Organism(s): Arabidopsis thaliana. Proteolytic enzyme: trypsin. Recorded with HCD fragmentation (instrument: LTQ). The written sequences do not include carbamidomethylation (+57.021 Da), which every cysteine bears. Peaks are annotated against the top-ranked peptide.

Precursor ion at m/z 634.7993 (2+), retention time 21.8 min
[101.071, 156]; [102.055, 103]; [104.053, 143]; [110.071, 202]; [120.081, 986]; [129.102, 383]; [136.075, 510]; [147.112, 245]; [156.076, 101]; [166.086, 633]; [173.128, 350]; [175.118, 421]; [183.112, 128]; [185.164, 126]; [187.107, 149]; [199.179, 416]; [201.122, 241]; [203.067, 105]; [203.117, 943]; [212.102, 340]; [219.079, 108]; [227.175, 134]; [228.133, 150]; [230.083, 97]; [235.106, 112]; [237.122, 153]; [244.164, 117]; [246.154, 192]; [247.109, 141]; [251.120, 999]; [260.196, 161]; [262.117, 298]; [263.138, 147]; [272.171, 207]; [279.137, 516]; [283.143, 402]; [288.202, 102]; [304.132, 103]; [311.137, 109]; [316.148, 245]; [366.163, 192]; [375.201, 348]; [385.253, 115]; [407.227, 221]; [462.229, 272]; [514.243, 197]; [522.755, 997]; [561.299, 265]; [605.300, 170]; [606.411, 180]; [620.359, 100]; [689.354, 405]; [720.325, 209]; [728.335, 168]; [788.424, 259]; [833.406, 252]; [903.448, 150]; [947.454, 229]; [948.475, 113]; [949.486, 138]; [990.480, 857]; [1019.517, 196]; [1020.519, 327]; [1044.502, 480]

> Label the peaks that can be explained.
immonium Q	101.07
immonium E	102.06
immonium M	104.05
immonium F	120.08
y(1)+	175.12
y(2)+	246.15
a(2)+	251.12
VSE internal	316.15
y(3)+	375.20
y(4)+	462.23
y(5)+	561.30
y(6)+	689.35
y(7)+	788.42
y(8)+	903.45
y(9)+	990.48

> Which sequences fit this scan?
FMSDVQVSEAR, probability 99%

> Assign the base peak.
m/z: 251.120 | Ion: a(2)+ | Description: the first 2 residues (FM), charge 1+, minus CO